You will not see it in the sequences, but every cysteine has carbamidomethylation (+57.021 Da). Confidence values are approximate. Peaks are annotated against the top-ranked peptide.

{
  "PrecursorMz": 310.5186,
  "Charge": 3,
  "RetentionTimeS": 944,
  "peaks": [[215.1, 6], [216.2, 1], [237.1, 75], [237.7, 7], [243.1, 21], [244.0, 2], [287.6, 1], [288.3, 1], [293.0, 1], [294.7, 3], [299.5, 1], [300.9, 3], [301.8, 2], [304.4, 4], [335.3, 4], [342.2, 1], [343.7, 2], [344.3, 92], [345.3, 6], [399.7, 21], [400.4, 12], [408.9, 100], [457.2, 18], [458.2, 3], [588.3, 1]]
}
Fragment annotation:
y7++	408.9
y6++	344.3
y4++	237.1
b2	243.1
y7-H2O++	399.7
b4	457.2
y7-NH3++	400.4
a2	215.1
y6-H2O++	335.3
y5++	294.7
b4 M+1	458.2
y5	588.3
Peptide: IEVDGKLR
ID confidence: 0.98
Theoretical neutral mass: 928.5342 Da; Precursor mass error: -0.2 ppm; Share of listed intensity explained: 92%; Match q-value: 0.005; Precursor neutral mass: 928.534 Da

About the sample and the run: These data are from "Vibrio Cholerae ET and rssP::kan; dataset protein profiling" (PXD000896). Sample organism: Vibrio cholerae. Digestion enzyme: trypsin. Tandem mass spectra were obtained on LTQ Orbitrap Velos. Fragment m/z values are accurate only to about 0.5.